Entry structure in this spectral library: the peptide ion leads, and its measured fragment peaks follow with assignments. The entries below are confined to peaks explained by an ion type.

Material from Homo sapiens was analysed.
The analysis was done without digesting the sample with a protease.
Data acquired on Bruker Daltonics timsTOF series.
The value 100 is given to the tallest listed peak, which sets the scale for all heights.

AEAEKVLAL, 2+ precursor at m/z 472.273
	329.17: 9 "int(AEK)"
	341.25: 10 "int(KVL)"
	401.17: 12 "b4"
	412.29: 13 "int(KVLA)"
	428.24: 34 "y8-NH3++"
	543.38: 23 "y5"
	600.32: 8 "a6"
	628.32: 53 "b6"
	672.42: 17 "y6"
	713.41: 14 "a7"
	723.39: 21 "b7-H2O"
	741.41: 62 "b7"
	743.46: 100 "y7"
	812.45: 36 "b8"
	854.49: 10 "y8-H2O"
Estimated probability: 0.99

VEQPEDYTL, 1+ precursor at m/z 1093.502
	342.12: 7 "int(PED)"
	357.17: 5 "b3"
	470.18: 3 "int(QPED)"
	583.27: 6 "b5"
	606.24: 6 "int(PEDYT)"
	680.28: 7 "b6-H2O"
	698.29: 8 "b6"
	719.32: 9 "y6-H2O"
	737.33: 100 "y6"
	847.38: 10 "y7-H2O"
	861.35: 28 "b7"
	865.39: 21 "y7"
	944.38: 6 "b8-H2O"
	962.41: 10 "b8"
	1075.50: 16 "precursor-H2O"
Estimated probability: 0.99

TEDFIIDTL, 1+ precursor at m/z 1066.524
	346.12: 33 "b3"
	376.18: 11 "int(DFI)"
	392.14: 12 "int(EDF)"
	465.19: 56 "a4"
	475.18: 16 "b4-H2O"
	489.26: 15 "int(DFII)"
	493.19: 100 "b4"
	505.22: 12 "int(EDFI)"
	578.27: 35 "a5"
	588.27: 43 "b5-H2O"
	606.27: 88 "b5"
	701.35: 14 "b6-H2O"
	719.36: 42 "b6"
	834.38: 35 "b7"
	935.42: 14 "b8"
Estimated probability: 0.99

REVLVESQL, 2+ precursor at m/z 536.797
	385.22: 6 "b3"
	498.30: 47 "b4"
	569.38: 14 "a5"
	597.37: 67 "b5"
	698.41: 15 "a6"
	726.41: 100 "b6"
	785.44: 19 "a7"
	795.43: 22 "b7-H2O"
	796.42: 9 "b7-NH3"
	813.44: 26 "b7"
	913.51: 8 "a8"
	923.48: 13 "b8-H2O"
	941.50: 17 "b8"
Estimated probability: 0.99